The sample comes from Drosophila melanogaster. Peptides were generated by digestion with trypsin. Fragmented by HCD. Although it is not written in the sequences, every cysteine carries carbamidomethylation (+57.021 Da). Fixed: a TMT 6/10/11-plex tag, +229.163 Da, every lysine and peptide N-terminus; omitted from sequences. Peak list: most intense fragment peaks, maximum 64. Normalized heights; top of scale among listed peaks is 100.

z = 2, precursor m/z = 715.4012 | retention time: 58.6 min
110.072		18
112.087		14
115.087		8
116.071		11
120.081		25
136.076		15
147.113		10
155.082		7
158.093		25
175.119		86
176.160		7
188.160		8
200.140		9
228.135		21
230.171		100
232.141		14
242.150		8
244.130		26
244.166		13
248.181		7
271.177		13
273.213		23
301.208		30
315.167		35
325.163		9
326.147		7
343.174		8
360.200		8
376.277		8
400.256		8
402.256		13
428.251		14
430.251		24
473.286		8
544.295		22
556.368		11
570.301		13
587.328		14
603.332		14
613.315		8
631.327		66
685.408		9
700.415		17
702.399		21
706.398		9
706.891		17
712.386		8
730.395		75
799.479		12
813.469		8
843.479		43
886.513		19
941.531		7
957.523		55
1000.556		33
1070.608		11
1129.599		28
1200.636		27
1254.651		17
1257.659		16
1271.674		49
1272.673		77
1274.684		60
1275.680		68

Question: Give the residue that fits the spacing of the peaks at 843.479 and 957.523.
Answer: Observed difference: 114.044. Matching residue: asparagine (N). Residue mass: 114.043.

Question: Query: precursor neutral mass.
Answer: 1428.788 Da = 2 × (m/z − 1.00728).

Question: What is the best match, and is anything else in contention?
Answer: AENSVLNLQGR
Conf.: almost certain, 99%
Close rivals: nothing close

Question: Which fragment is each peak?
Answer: 112.087 imm R-NH3, 158.093 y1-NH3+, 175.119 y1+, 200.140 int(LN-CO), 228.135 int(LN), 230.171 whole tag, 232.141 y2+, 242.150 int(LQ), 273.213 a1+, 301.208 b1+, 343.174 y3-NH3+, 360.200 y3+, 402.256 a2+, 430.251 b2+, 473.286 y4+, 544.295 b3+, 570.301 y5-NH3+, 587.328 y5+, 603.332 a4+, 613.315 b4-H2O+, 631.327 b4+, 700.415 y6+, 702.399 a5+, 706.398 parent-H2O++, 706.891 parent-NH3++, 712.386 b5-H2O+, 730.395 b5+, 799.479 y7+, 843.479 b6+, 886.513 y8+, 957.523 b7+, 1000.556 y9+, 1070.608 b8+, 1129.599 y10+